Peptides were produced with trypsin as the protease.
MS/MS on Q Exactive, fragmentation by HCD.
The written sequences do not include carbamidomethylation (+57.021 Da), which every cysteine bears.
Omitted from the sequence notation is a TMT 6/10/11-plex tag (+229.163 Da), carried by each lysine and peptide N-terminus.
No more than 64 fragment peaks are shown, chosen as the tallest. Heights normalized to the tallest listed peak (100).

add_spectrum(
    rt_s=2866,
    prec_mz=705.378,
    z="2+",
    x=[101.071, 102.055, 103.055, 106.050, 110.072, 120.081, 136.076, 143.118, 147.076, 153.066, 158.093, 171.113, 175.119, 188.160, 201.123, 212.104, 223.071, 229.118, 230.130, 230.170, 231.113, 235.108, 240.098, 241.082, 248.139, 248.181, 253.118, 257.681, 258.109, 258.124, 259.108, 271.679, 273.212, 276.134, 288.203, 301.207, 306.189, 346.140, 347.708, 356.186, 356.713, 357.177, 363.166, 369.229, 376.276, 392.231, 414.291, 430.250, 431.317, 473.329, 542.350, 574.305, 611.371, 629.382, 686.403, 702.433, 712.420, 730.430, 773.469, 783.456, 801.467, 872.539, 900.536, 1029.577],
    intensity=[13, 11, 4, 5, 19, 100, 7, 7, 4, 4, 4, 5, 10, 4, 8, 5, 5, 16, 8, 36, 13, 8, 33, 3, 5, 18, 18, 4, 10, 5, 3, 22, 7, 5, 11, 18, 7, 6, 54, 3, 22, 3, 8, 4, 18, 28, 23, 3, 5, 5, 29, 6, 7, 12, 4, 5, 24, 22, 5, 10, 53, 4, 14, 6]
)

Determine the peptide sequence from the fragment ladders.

The precursor appears at m/z 705.378 with charge 2+; its neutral mass is 1408.741 Da.

The b series is read from the N-terminus and starts from a proton (1.007):
b1 301.207: +300.200 = A with the terminal +229.16
b2 414.291: +113.084 = L/I
b3 542.350: +128.059 = Q
b4 629.382: +87.032 = S
b5 730.430: +101.048 = T
b6 801.467: +71.037 = A
b7 900.536: +99.069 = V
b8 1029.577: +129.041 = E
How far from the last b ion to MH+ minus water? 362.16 = an unresolved gap

Sequence with mass gaps: ALQSTAVE{362.16}. L stands for leucine or isoleucine, which have the same mass.

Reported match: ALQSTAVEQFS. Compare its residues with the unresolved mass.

362.16 Da is QFS, whose residues add up to 362.159.
Total: 1408.740 Da calculated, 1408.741 Da from the precursor.

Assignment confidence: 0.99
Labelled peaks:
mz,ion
106.050,y1
253.118,y2
301.207,b1
414.291,b2
542.350,b3
629.382,b4
730.430,b5
801.467,b6
900.536,b7
1029.577,b8
235.108,y2-H2O
363.166,y3-H2O
611.371,b4-H2O
712.420,b5-H2O
783.456,b6-H2O
273.212,a1
702.433,a5
773.469,a6
872.539,a7
143.118,AV-CO internal
171.113,AV internal
201.123,VE-CO internal
229.118,VE internal
240.098,EQ-H2O internal
248.139,QF-CO internal
258.109,EQ internal
276.134,QF internal
357.177,VEQ internal
101.071,Q immonium
102.055,E immonium
120.081,F immonium
230.170,whole tag